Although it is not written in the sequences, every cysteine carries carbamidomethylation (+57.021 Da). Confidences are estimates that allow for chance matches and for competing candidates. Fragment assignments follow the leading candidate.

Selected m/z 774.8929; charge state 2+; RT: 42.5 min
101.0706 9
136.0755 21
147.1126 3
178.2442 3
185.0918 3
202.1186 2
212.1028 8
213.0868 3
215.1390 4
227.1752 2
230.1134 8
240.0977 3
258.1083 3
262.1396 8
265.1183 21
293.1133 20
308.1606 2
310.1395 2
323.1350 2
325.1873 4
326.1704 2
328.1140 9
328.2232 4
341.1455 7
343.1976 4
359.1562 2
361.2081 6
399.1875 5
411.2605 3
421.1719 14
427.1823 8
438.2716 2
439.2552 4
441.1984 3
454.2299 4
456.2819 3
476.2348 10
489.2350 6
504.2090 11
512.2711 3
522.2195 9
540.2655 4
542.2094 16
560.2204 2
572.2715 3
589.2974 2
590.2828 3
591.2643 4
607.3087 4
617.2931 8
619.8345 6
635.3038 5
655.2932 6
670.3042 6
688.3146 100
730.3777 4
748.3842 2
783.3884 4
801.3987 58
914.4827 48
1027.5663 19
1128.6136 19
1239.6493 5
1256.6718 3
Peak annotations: immonium Q at 101.0706; immonium Y at 136.0755; y1 at 147.1126; int PD-28 at 185.0918; int QT-28 at 202.1186; int QT-18 at 212.1028; int PD at 213.0868; int TL at 215.1390; int LI at 227.1752; int QT at 230.1134; int EQ-18 at 240.0977; int EQ at 258.1083; y2 at 262.1396; a2 at 265.1183; b2 at 293.1133; int LPD at 326.1704; int PDD at 328.1140; int TLI at 328.2232; int EQT-18 at 341.1455; y3-18 at 343.1976; int EQT at 359.1562; y3 at 361.2081; b3 at 421.1719; int PDDV at 427.1823; int ILPD at 439.2552; int LPDD at 441.1984; int QTLI at 456.2819; y4 at 476.2348; b4-18 at 504.2090; b4 at 522.2195; int PDDVD at 542.2094; y5 at 591.2643; a5 at 607.3087; b5-18 at 617.2931; y11-18^2 at 619.8345; b5 at 635.3038; y6-18 at 670.3042; y6 at 688.3146; b6-18 at 730.3777; b6 at 748.3842; y7-18 at 783.3884; y7 at 801.3987; y8 at 914.4827; y9 at 1027.5663; y10 at 1128.6136; y11-17 at 1239.6493; y11 at 1256.6718
Best candidate: YEQTLILPDDVDK - confident
PTMs: none
Formula: C69H109N15O25
Mass error: -0.4 ppm
Share of listed intensity explained: 90%
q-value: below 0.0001
Precursor neutral mass: 1547.771 Da

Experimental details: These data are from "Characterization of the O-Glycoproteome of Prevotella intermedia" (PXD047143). The biological source of the sample is Prevotella intermedia ATCC 25611 = DSM 20706. Sample details: strain: ATCC 25611. Proteins were subjected to digestion with trypsin. Data were collected on Orbitrap Fusion Lumos.